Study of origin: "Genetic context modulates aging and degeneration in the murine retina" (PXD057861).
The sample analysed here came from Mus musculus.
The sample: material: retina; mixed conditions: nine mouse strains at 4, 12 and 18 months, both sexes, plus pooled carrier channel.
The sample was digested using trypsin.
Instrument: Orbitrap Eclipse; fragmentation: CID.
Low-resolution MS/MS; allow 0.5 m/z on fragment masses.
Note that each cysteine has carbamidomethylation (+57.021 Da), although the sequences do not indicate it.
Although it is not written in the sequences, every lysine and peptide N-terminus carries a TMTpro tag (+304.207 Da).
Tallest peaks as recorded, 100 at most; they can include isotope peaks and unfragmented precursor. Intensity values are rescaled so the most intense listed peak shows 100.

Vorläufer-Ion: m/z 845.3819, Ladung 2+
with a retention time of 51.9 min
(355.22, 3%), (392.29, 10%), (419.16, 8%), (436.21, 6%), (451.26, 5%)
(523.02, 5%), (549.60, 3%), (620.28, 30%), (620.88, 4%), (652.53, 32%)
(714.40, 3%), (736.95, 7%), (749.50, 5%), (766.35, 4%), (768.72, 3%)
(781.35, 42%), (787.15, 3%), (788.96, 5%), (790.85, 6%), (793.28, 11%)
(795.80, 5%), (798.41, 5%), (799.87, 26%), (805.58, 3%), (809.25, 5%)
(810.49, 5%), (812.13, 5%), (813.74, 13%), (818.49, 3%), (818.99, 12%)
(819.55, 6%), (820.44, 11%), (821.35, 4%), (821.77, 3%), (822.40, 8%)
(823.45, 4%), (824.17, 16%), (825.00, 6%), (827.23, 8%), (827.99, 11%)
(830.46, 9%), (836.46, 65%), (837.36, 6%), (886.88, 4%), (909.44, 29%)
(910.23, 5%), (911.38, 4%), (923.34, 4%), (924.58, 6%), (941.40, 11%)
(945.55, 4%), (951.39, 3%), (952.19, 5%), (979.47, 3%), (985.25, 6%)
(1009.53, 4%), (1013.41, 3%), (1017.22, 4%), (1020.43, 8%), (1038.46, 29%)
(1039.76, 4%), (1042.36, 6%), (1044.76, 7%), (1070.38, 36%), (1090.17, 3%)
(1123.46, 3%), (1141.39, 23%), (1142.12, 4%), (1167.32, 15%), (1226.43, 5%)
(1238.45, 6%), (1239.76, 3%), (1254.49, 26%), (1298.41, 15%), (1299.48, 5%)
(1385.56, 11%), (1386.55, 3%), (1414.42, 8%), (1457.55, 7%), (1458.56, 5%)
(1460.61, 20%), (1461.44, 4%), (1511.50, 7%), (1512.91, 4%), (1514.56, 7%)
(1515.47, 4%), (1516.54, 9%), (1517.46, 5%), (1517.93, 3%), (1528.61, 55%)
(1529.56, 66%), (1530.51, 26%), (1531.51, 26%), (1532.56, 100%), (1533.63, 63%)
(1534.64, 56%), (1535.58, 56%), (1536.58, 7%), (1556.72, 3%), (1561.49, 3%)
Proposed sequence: SMEECEALCTR 99%
Formula: C60[13C]7H113N17[15N]2O25S3; Matched intensity: 31%; Backbone bonds with an ion: 9 of 10; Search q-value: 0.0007; Precursor neutral mass: 1688.749 Da; Specificity: one end was not made by the enzyme; Stretches of unproven order: T10-R11
Assigned peaks: {"392.29": "b1", "419.16": "y3-NH3", "436.21": "y3", "620.28": "y5", "652.53": "b3", "781.35": "b4", "836.46": "prec-H2O^2", "909.44": "y7", "923.34": "b5-H2O", "941.40": "b5", "1020.43": "y8-H2O", "1038.46": "y8", "1070.38": "b6", "1123.46": "b7-H2O", "1141.39": "b7", "1167.32": "y9", "1254.49": "b8", "1298.41": "y10", "1299.48": "y10 M+1", "1414.42": "b9"}